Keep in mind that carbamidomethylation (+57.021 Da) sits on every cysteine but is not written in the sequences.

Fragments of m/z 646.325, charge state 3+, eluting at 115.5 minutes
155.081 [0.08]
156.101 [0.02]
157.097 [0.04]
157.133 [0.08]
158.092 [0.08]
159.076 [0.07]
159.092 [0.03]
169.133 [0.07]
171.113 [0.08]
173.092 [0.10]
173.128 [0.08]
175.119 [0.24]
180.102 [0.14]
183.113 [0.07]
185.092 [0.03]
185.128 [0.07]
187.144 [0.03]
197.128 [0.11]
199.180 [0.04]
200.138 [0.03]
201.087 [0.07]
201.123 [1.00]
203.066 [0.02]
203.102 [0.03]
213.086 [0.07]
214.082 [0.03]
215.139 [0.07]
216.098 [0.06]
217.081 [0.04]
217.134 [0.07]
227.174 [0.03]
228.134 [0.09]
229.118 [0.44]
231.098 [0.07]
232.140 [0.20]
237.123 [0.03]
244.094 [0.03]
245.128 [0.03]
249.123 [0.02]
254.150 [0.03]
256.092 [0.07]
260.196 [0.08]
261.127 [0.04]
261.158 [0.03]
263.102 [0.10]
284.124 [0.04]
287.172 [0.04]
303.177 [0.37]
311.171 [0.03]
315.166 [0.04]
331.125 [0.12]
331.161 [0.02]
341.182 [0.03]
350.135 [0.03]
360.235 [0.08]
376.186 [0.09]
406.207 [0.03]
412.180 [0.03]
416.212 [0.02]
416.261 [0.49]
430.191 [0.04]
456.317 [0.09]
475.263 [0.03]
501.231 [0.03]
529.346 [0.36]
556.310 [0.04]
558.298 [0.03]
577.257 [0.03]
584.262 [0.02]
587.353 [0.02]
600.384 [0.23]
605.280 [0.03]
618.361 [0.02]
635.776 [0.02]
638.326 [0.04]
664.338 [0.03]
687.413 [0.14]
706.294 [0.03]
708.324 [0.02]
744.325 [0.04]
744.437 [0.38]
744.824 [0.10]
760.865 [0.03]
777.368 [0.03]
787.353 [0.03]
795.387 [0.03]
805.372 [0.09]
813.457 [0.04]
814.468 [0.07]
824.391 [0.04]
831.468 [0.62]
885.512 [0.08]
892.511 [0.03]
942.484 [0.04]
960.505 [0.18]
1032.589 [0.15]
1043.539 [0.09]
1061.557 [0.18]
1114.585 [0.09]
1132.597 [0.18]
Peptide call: DLFDSAGVATESGSALLAGR (99%)
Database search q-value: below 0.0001 | Source protein: Amidase family protein (SPO3418, Q5LMZ4) | Protein's organism: Ruegeria pomeroyi | Neutral mass: 1935.953 Da
Peaks accounted for:
mz,ion
155.08,int. AT-18
157.10,int. GV
157.13,int. AL-28
158.09,y1-17
159.08,int. SA
173.09,int. AT
175.12,y1
185.13,int. AL
199.18,int. LL-28
201.12,a2
203.07,int. DS
203.10,int. TE-28
213.09,int. TE-18
216.10,int. SAG
217.08,int. ES
227.17,int. LL
228.13,int. AGV
229.12,b2
231.10,int. TE
232.14,y2
261.16,int. LF
263.10,int. FD
303.18,y3
315.17,int. SAGV
331.13,int. DSAG
350.14,int. FDS
376.19,b3
416.26,y4
529.35,y5
600.38,y6
687.41,y7
744.44,y8
805.37,b8
813.46,y9-18
831.47,y9
960.51,y10
1043.54,y11-18
1061.56,y11
1114.59,y12-18
1132.60,y12
Likely co-fragmented peptide: IGHGQVIDHMFLDGLEDAYDKGR (4+, m/z 647.31): b2 171.11, y3 360.24, y4 475.26, y5 638.33, y7 824.39

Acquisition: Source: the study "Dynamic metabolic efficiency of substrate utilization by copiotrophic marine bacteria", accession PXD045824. Organisms in this study: Alteromonas macleodii and Ruegeria pomeroyi DSS-3. Sample conditions: strain: DSS-3; material: cells; medium: acetate. The protease used was trypsin. Instrument used: Orbitrap Fusion.